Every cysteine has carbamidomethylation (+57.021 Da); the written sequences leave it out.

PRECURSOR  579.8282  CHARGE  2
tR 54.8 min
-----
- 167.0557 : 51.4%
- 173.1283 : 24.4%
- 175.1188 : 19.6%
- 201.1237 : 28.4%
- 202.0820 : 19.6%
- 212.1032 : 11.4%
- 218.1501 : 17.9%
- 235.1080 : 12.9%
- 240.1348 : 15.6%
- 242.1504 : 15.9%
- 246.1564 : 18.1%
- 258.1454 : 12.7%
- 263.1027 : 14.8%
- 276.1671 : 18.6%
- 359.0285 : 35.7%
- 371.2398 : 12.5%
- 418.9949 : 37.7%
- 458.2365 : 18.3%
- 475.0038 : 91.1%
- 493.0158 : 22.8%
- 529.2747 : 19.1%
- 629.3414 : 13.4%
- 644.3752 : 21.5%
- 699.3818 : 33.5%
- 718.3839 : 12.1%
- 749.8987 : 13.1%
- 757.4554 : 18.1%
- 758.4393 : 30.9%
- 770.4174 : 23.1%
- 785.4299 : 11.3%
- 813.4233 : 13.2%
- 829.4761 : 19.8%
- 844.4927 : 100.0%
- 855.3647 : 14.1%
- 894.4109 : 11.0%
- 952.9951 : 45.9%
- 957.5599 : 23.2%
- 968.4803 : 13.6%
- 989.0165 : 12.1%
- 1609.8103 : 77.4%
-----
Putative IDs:
#1 NSLSLNLLER: 99%
Formula: C49H87N15O17; Theoretical neutral mass: 1157.6404 Da; Error: +1.2 ppm; Intensity explained: 20%; Protein's organism: Candida albicans
Interpreted peaks: 844.4927 y7; 957.5599 y8; 644.3752 y5; 175.1188 y1; 202.0820 b2; 757.4554 y6

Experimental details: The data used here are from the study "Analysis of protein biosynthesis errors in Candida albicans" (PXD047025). The analysed material came from Candida albicans. Sample details: strain: T0; genotype: wild type; material: cells; medium: YPD; time: exponential phase (OD 1.0-1.5). The digestion used trypsin. Spectra from Q Exactive.